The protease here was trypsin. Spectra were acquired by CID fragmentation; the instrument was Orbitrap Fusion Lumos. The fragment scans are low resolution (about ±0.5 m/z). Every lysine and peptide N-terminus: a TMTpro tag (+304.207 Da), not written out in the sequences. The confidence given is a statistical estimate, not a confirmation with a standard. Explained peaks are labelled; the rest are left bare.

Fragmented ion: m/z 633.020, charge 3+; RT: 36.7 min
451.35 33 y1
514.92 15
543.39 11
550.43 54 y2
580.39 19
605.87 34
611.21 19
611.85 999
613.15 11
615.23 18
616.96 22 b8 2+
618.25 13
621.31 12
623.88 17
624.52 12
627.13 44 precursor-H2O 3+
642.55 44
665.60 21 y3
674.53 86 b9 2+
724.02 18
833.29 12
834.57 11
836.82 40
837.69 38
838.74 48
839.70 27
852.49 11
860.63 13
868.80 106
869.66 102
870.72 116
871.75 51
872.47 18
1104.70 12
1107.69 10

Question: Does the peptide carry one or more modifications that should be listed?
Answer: Yes. On the peptide: oxidation on M8.

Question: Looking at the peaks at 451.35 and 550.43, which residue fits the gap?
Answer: Peak-to-peak difference 99.08; matches valine (V), residue mass 99.07.

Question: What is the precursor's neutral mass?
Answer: Using (m/z − 1.00728) × 3, the mass is 1896.038 Da.

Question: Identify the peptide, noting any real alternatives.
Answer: RHESTLGM[+15.9949]DVK, firm, 98%

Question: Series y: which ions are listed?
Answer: y1, y2 and y3.

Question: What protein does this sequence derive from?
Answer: Large ribosomal subunit protein eL29 (RpL29, Q24154), residues 28 to 38 (shared; other genes: 1).

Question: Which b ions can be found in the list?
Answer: b8 and b9.